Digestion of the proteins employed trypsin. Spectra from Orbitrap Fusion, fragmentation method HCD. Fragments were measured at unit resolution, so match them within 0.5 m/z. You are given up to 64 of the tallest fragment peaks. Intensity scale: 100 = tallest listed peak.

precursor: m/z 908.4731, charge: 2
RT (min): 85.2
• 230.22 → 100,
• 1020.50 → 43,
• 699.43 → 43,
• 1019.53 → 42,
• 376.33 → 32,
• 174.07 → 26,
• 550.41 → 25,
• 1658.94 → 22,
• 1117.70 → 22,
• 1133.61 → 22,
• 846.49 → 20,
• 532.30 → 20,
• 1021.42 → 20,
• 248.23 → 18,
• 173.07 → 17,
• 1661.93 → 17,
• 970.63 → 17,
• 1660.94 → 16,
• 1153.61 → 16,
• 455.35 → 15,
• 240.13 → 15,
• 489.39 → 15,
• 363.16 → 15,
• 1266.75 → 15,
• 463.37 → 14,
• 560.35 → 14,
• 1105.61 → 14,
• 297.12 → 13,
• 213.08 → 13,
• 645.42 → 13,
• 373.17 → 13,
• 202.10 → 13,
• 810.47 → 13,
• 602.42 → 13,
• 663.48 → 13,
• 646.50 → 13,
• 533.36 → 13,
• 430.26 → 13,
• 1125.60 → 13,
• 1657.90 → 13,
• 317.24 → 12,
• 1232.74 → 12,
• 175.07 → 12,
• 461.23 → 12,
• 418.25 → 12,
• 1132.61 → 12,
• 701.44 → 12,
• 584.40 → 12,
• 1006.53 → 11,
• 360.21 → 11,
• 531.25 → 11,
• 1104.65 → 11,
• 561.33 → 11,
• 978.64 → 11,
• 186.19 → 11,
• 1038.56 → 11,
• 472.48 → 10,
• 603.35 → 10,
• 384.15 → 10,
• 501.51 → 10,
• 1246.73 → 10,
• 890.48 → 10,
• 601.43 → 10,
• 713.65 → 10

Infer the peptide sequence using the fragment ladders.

Precursor (2+) at m/z 908.4731: neutral mass 1814.932 Da.

Series: y; read from: C-terminus; start: water plus a proton (19.018):
y1 376.33: +357.31 = K(+229.16)
y2 463.37: +87.04 = S
y3 550.41: +87.04 = S
y4 663.48: +113.07 = L/I
y5 810.47: +146.99 = F
y6 970.63: +160.16 = C(+57.02)
y7 1117.70: +147.07 = F
y8 1232.74: +115.04 = D
Remaining mass between the last y ion and MH+: 583.20 = a stretch of undetermined residues

b series read N-terminus first; origin at a proton (1.007):
b2 455.35: +454.34 = tentatively P + Q, after taking off the terminal +229.16, order unknown
b3 584.40: +129.05 = E
b4 699.43: +115.03 = D
b5 846.49: +147.06 = F
b6 1006.53: +160.04 = C(+57.02)
b7 1153.61: +147.08 = F
b8 1266.75: +113.14 = L/I
How far from the last b ion to MH+ minus water? 531.18 = a stretch of undetermined residues

The steps fix [gap 454.34]EDFC(+57.02)FLSSK(+229.16), where a mass stands for residues that they leave open. Mass does not tell L from I, so L stands for either.

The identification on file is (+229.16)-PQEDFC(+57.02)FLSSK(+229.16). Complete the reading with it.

Gap 454.34 -> (+229.16)-PQ (454.274)
Whole peptide: calculated 1814.928 Da, measured 1814.932.

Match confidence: almost certain
Identified fragments:
y1 376.33
b2 455.35
y2 463.37
y3-H2O 532.30
y3 550.41
b3 584.40
y4-H2O 645.42
y4 663.48
b4 699.43
y5 810.47
b5 846.49
y6 970.63
b6 1006.53
y7 1117.70
a7 1125.60
b7 1153.61
y8 1232.74
b8 1266.75